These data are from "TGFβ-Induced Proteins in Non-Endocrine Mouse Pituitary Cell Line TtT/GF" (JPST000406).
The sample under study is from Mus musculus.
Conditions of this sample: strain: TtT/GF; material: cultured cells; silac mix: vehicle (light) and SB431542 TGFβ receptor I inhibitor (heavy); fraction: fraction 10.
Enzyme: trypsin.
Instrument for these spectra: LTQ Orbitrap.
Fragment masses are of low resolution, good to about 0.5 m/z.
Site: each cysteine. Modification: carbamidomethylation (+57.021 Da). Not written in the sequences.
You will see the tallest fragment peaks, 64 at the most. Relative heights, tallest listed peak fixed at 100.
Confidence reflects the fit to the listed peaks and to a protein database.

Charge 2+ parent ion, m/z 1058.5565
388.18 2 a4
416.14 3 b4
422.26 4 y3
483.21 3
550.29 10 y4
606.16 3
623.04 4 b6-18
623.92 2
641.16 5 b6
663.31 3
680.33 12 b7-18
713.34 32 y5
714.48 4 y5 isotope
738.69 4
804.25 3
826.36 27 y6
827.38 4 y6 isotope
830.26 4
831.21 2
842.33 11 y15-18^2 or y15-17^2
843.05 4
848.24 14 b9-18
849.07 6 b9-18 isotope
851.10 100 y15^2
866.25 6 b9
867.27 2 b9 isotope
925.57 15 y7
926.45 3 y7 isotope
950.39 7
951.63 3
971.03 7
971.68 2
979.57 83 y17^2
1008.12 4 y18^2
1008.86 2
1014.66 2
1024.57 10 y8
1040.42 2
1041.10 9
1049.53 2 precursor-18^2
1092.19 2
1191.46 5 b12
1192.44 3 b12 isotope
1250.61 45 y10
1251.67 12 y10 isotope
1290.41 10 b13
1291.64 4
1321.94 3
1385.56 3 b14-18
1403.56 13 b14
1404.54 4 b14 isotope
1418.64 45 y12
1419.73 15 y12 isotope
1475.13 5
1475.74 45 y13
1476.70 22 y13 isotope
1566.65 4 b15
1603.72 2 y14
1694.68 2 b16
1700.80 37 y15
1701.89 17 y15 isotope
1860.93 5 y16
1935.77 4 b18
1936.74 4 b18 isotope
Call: TGPCPQGPAPEVVIYQQLR[Label:13C(6)]
Certainty: 99%
Modifications: a heavy SILAC label on R19 | Elemental formula: C87[13C]6H148N26O28S | Monoisotopic mass: 2115.0878 Da | Bonds covered: 15 of 18 | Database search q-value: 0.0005 | Protein: Prostaglandin reductase 1 (Ptgr1, Q91YR9) | Residues: 248-266 | Species: Mus musculus | Neutral mass: 2115.098 Da | Residues whose order the peaks leave open: P8-A9, P10-E11, Q17-L18